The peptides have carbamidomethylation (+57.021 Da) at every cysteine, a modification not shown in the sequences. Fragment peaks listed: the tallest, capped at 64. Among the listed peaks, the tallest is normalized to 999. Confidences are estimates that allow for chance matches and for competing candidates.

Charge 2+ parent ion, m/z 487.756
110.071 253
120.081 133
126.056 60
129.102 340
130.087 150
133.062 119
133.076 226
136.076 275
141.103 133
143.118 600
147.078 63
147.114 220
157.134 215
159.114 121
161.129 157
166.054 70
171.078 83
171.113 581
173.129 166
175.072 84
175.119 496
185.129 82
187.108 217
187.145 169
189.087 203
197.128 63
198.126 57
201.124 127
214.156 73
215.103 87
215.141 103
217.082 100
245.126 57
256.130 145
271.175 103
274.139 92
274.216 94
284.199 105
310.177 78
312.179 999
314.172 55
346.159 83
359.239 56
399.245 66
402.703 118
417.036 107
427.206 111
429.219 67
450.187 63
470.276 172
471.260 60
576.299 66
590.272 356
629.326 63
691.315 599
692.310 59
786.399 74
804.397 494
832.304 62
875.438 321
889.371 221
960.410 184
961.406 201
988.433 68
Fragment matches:
175.119  y1
312.179  y2
427.206  y3
590.272  y4
691.315  y5
346.159  y5++
804.397  y6
402.703  y6++
875.438  y7
171.113  b2
284.199  b3
786.399  y6-H2O
429.219  y7-H2O++
143.118  a2
157.134  AL-CO internal
185.129  AL internal
187.145  LT-CO internal
197.128  LT-H2O internal
215.141  LT internal
110.071  imm. H
136.076  imm. Y
Proposed peptide: VALTYDHR
Chance of being right: 99%
Calculated mass: 973.4981 Da
Intensity explained: 55%
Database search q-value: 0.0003
Cleavage: one end was not made by the enzyme

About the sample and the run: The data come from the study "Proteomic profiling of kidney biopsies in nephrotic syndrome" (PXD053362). Sample from Homo sapiens. Experimental condition: material: laser-microdissected kidney biopsy tissue (FFPE); clinical group: idiopathic nephrotic syndrome. Proteins were proteolysed with trypsin. The spectra come from Orbitrap Exploris 480, and fragmentation was by HCD.